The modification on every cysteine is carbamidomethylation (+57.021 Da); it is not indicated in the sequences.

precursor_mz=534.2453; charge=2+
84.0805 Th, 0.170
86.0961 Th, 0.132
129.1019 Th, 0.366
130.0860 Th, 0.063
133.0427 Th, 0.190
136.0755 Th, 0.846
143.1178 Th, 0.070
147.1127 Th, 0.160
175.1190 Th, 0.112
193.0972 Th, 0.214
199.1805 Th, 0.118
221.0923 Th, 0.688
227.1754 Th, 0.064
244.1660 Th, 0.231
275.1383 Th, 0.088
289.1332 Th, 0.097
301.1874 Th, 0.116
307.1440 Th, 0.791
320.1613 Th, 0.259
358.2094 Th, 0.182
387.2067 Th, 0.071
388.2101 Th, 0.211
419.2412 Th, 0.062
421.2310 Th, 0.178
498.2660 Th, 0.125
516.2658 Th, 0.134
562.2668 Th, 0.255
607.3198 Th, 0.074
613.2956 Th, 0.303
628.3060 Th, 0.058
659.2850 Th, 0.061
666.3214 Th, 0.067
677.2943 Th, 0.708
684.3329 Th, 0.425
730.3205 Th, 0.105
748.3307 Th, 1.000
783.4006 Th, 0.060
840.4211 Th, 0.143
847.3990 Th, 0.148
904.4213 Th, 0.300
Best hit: YGVAN(deam)GM(ox)GPGK
Conf.: almost certain, 99%
Runners-up: nothing close
Chemical formula: C45H70N12O16S; Intensity explained: 69%
Explained peaks: 84.0805 is imm. K-NH3, 129.1019 is y1-H2O, 130.0860 is y1-NH3, 136.0755 is imm. Y, 147.1127 is y1, 193.0972 is a2, 221.0923 is b2, 301.1874 is y3, 320.1613 is b3, 358.2094 is y4, 498.2660 is y6-CH4SO, 562.2668 is y6, 613.2956 is y7-CH4SO, 677.2943 is y7, 684.3329 is y8-CH4SO, 748.3307 is y8, 783.4006 is y9-CH4SO, 840.4211 is y10-CH4SO, 847.3990 is y9, 904.4213 is y10

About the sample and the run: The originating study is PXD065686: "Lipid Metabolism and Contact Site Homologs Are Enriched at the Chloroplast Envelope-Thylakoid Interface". The sample derives from Lathyrus oleraceus. Experimental condition: material: chloroplast membrane fraction; extract: sucrose gradient membrane fraction, in-gel tryptic digest. The protease used was trypsin. MS instrument: Orbitrap Eclipse.